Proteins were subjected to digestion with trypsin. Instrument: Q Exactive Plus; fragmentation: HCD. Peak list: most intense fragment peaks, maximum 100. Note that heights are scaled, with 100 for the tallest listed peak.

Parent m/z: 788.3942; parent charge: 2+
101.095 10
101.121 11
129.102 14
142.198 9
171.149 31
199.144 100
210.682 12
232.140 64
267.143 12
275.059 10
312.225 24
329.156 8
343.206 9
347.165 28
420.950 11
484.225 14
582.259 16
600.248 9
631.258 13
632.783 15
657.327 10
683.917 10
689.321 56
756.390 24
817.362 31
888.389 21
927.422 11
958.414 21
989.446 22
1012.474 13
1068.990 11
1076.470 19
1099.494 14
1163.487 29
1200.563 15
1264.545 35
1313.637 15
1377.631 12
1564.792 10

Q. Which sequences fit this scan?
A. VVLTSSTASVM(+15.99)HN(+0.98)GR
P(correct): 0.98
Not ruled out: nothing close

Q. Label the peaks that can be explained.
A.
199.144,b2
232.140,y2
689.321,y13^2+
1264.545,y12
817.362,y7
171.149,a2
1163.487,y11
347.165,y3
756.390,parent-64^2+
312.225,b3
989.446,y9
888.389,y8
1076.470,y10
582.259,y11^2+
1313.637,y13-64
632.783,y12^2+
484.225,y4
1012.474,y10-64
631.258,y5
1377.631,y13
657.327,y13-64^2+
329.156,y3-18

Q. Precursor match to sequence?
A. Compared with the calculated m/z (788.3934), the error amounts to +1.0 ppm.

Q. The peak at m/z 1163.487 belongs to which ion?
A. The peak at m/z 1163.487 belongs to y11, i.e. the last 11 residues (SSTASVMHNGR), charge 1+.